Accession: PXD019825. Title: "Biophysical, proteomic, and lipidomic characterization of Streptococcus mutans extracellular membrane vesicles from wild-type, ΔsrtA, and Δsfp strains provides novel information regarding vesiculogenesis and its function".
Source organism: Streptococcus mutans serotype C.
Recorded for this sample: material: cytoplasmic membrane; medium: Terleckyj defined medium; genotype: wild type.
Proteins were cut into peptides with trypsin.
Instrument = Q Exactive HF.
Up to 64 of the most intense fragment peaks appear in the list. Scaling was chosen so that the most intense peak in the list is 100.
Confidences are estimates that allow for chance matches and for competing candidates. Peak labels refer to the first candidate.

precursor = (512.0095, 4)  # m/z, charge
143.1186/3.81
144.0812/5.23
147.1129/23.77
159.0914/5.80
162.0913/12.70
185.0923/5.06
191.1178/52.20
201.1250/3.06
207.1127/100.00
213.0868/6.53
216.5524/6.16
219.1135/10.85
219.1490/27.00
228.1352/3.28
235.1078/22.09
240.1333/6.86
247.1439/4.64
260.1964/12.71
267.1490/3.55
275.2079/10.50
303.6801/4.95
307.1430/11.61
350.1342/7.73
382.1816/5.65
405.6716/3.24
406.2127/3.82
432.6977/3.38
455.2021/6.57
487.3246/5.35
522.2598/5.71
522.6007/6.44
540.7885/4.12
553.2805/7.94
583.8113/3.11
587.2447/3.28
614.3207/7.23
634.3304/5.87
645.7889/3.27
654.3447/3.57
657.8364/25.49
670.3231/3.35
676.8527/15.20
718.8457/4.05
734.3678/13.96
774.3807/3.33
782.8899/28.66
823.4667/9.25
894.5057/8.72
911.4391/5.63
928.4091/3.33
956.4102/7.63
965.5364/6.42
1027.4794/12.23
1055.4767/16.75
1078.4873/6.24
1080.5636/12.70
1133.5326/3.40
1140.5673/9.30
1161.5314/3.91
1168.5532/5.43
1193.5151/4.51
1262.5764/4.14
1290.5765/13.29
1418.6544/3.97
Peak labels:
147.1129,y1 +K
275.2079,y2 +K
654.3447,y5 +SYE
583.8113,y9^2
676.8527,y10^2 +W
734.3678,y11^2 +D
782.8899,y12^2 +P
522.2598,y12^3
235.1078,b2 +SF
774.3807,y12-NH3^2
207.1127,a2
159.0914,imm W
Assignment: SFFVPDWNRLESYEKK (high)
Formula: C96H137N23O27
Precursor error: +1.7 ppm
Matched intensity: 36%
Backbone bonds with an ion: 8 of 15
Neutral mass: 2044.009 Da
Stretches of unproven order: S1-F2, F3-V4, N8-E11, S12-E14